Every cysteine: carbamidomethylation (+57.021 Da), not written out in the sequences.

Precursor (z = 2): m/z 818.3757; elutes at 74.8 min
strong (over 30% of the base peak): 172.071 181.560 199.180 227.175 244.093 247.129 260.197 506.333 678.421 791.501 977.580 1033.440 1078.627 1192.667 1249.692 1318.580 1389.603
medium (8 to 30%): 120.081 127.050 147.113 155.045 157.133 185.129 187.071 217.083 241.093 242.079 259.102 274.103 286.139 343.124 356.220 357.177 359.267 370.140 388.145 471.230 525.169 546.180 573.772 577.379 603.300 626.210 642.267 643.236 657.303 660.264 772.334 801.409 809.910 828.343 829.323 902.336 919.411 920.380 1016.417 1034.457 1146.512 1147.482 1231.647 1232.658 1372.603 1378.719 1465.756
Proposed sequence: LLEDGEDFNLGDALD
Estimated confidence: near certain
Mods: none | Precursor error: +3.5 ppm | Intensity explained: 31% | Backbone bonds with an ion: 9 of 14 | Protein match: Keratin, type I cytoskeletal 18 (KRT18, P05783) | Organism: Homo sapiens | Precursor neutral mass: 1634.737 Da | Order not fixed by the main ion series: D4-E6, G11-D12, L14-D15
Annotated peaks: 247.129 is y2, 1033.440 is b9, 199.180 is a2, 1389.603 is b13, 1318.580 is b12, 227.175 is b2, 244.093 is int(GDA), 919.411 is b8, 120.081 is immonium F, 772.334 is b7, 357.177 is int(LGDA), 657.303 is b6, 1147.482 is y11-H2O, 1372.603 is b13-NH3, 1146.512 is b10, 1016.417 is b9-NH3, 286.139 is int(LGD), 603.300 is y6, 356.220 is b3

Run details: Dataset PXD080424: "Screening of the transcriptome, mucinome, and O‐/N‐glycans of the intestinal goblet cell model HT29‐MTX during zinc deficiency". The sample was taken from Homo sapiens. The protease used was trypsin. Mass spectrometer: Orbitrap Eclipse. Fragmentation method: HCD.